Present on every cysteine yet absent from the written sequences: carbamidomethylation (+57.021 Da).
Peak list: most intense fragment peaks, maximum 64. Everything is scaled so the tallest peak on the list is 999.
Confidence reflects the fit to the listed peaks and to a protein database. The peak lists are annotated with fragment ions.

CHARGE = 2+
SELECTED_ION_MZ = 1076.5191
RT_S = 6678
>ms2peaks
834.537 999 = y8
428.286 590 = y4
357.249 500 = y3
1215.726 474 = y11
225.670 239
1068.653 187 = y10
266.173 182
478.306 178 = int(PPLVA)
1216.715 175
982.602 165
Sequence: DGDEQMNFFSFPPLVAPIK (0.90)
Theoretical neutral mass: 2151.0347 Da; Bonds covered: 5 of 18; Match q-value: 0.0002; From protein: glycine--tRNA ligase (A0A3Q7FU99); Protein's organism: Solanum lycopersicum; Precursor neutral mass: 2151.024 Da; Order not fixed by the main ion series: D1-F8, S10-F11, P12-V15, P17-K19

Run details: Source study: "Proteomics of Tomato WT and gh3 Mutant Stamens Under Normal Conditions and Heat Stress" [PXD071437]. This sample is of Solanum lycopersicum origin. Stamens ground, lysed in SDT buffer, FASP tryptic digestion, nano-UPLC coupled to Q Exactive Plus orbitrap mass spectrometer. The sample: strain: Micro-Tom; material: stamens from 10 mm floral buds. Peptides were produced with trypsin as the protease.